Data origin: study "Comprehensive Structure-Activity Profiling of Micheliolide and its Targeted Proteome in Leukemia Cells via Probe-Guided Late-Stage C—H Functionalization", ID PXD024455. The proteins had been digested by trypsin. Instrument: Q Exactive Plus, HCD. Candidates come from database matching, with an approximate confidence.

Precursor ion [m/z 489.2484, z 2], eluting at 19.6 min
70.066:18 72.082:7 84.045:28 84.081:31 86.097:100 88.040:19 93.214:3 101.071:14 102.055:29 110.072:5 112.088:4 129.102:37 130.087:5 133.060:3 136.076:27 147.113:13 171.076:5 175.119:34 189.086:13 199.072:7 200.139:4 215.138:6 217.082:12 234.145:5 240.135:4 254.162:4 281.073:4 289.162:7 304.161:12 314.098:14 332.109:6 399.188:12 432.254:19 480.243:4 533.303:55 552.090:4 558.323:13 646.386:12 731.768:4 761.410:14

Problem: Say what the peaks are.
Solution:
y1 +R 175.119
y2 +E 304.161
y3 +K 432.254
y4 +T 533.303
y5 +I 646.386
y6 +D 761.410
b2 +ES 217.082
b3 +D 332.109
b2-H2O 199.072
b3-H2O 314.098
a1 102.055
a2 189.086
prec-H2O++ 480.243
IT internal 215.138
immonium E-H2O 84.045
immonium K-NH3 84.081
immonium L/I 86.097
immonium D 88.040
immonium R-NH3 112.088

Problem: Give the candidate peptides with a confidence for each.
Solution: ESDITKER (0.99)

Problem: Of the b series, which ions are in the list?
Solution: b2 and b3.

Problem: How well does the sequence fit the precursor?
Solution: Since the calculated m/z is 489.2485, the error works out to -0.3 ppm.

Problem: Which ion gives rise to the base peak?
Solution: The ion observed at m/z 86.097 is immonium L/I. It represents the immonium ion of leucine or isoleucine.

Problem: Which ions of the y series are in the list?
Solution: y1, y2, y3, y4, y5 and y6.